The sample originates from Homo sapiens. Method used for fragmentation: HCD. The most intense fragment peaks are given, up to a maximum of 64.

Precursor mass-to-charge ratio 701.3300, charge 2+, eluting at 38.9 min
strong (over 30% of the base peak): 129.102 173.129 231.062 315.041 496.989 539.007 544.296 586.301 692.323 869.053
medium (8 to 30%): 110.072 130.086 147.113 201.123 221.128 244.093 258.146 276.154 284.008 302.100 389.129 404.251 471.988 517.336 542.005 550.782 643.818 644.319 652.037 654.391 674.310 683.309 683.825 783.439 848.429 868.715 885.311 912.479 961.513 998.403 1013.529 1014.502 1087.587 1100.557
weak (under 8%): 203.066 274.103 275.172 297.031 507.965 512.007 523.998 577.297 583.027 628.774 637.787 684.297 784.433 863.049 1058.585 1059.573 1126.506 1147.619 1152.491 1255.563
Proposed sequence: DDASTEEHLKEK [secure]
Molecular formula: C57H92N16O25 | Calculated mass: 1400.6420 Da | Precursor error: +2.5 ppm | Bond coverage: 11 of 11 | Protein: Polypeptide N-acetylgalactosaminyltransferase 6 (GALNT6, Q8NCL4) | Location: 216-227 | Stretches of unproven order: none
Interpreted peaks: {"imm. H": 110.072, "y1-H2O": 129.102, "y1-NH3": 130.086, "y1": 147.113, "a2": 203.066, "b2": 231.062, "y2-H2O": 258.146, "a3": 274.103, "y2": 276.154, "b3": 302.100, "b4": 389.129, "y3": 404.251, "y4": 517.336, "y9++": 550.782, "y10-H2O++": 577.297, "y10++": 586.301, "y11++": 643.818, "y11++ M+1": 644.319, "y5": 654.391, "prec-H2O++": 692.323, "y6": 783.439, "b8": 885.311, "y7": 912.479, "b9": 998.403, "y8": 1013.529, "y9": 1100.557, "b10": 1126.506, "b11": 1255.563}